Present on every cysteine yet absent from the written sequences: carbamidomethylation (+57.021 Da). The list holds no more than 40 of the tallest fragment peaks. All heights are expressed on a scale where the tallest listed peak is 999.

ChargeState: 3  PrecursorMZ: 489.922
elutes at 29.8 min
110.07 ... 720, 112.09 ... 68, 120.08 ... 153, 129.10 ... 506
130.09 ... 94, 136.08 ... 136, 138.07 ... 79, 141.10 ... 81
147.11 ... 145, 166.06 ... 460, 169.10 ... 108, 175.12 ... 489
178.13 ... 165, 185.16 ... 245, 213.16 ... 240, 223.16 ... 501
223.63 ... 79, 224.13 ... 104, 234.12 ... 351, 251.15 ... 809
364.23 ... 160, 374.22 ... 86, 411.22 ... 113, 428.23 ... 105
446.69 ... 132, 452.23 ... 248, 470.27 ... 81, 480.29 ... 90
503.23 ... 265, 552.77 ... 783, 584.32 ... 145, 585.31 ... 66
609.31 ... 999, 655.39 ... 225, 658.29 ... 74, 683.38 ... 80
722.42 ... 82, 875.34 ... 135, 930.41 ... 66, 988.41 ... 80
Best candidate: IHIVLGCGGDRDR
ID confidence: highly likely
Also possible: LHIVLGCGGDRDR (less likely)
I/L variants: identical fragment masses.
Modified residues: only the fixed ones
Share of listed intensity explained: 63%
Cleavages seen: 7 of 12
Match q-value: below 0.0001
From protein: UDP-N-acetylmuramoyl-L-alanyl-D-glutamate--2,6-diaminopimelate ligase (murE, A0ABY6I3T1)
Location: 430-442
Species: Streptomyces peucetius
Precursor neutral mass: 1466.744 Da
Annotated peaks, assuming the first:
110.07 ... 720 imm. H, 112.09 ... 68 imm. R-NH3, 120.08 ... 153 unknown, 129.10 ... 506 unknown
130.09 ... 94 unknown, 136.08 ... 136 unknown, 138.07 ... 79 unknown, 141.10 ... 81 unknown
147.11 ... 145 unknown, 166.06 ... 460 unknown, 169.10 ... 108 unknown, 175.12 ... 489 y1
178.13 ... 165 unknown, 185.16 ... 245 IV-CO internal, 213.16 ... 240 IV internal, 223.16 ... 501 a2
223.63 ... 79 y3^2+, 224.13 ... 104 unknown, 234.12 ... 351 unknown, 251.15 ... 809 b2
364.23 ... 160 b3, 374.22 ... 86 unknown, 411.22 ... 113 unknown, 428.23 ... 105 y3-H2O
446.69 ... 132 y8^2+, 452.23 ... 248 y12^3+, 470.27 ... 81 unknown, 480.29 ... 90 unknown
503.23 ... 265 y9^2+, 552.77 ... 783 y10^2+, 584.32 ... 145 unknown, 585.31 ... 66 unknown
609.31 ... 999 y11^2+, 655.39 ... 225 unknown, 658.29 ... 74 y6-NH3, 683.38 ... 80 unknown
722.42 ... 82 unknown, 875.34 ... 135 y8-NH3, 930.41 ... 66 unknown, 988.41 ... 80 unknown

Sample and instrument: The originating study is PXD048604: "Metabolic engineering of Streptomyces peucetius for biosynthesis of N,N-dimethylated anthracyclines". Species sampled: Streptomyces peucetius subsp. caesius. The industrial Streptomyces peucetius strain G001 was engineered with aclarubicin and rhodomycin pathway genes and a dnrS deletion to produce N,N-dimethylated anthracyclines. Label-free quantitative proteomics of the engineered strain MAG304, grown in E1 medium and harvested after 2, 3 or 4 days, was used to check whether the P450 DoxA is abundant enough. The sample was digested using trypsin. MS/MS on Q Exactive HF, fragmentation by HCD.